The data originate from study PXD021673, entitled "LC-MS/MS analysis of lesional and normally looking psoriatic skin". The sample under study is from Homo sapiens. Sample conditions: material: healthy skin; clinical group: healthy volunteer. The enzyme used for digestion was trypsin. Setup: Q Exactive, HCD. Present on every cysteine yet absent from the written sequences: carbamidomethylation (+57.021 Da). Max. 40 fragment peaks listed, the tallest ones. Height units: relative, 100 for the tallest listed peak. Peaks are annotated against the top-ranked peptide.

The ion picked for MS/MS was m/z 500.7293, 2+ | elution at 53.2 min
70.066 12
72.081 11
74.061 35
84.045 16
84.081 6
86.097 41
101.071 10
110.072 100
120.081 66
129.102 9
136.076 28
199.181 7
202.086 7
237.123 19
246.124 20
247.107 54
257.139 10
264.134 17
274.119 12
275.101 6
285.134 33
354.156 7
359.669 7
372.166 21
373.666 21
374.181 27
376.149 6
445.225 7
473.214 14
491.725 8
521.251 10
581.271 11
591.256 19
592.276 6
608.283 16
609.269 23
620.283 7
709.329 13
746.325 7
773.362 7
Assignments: 237.123 is y2+; 374.181 is y3+; 521.251 is y4+; 608.283 is y5+; 709.329 is y6+; 274.119 is b2-H2O+; 275.101 is b2-NH3+; 376.149 is b3-NH3+; 609.269 is b5-H2O+; 746.325 is b6-H2O+; 373.666 is b6-H2O++; 101.071 is a1+; 264.134 is a2+; 491.725 is precursor-H2O++; 257.139 is FH-CO internal; 285.134 is FH internal; 354.156 is SFH-H2O internal; 372.166 is SFH internal; 473.214 is TSFH internal; 74.061 is imm T; 84.045 is imm Q-NH3; 110.072 is imm H; 120.081 is imm F; 136.076 is imm Y
Match: QYTSFHFA
Match confidence: 0.99
Formula: C48H61N11O13
Calculated monoisotopic mass: 999.4450 Da
Error: -1.0 ppm
Explained intensity: 70%
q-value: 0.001
From protein: Serpin B3 (SERPINB3, P29508)
Position in protein: 215-222
Precursor neutral mass: 999.444 Da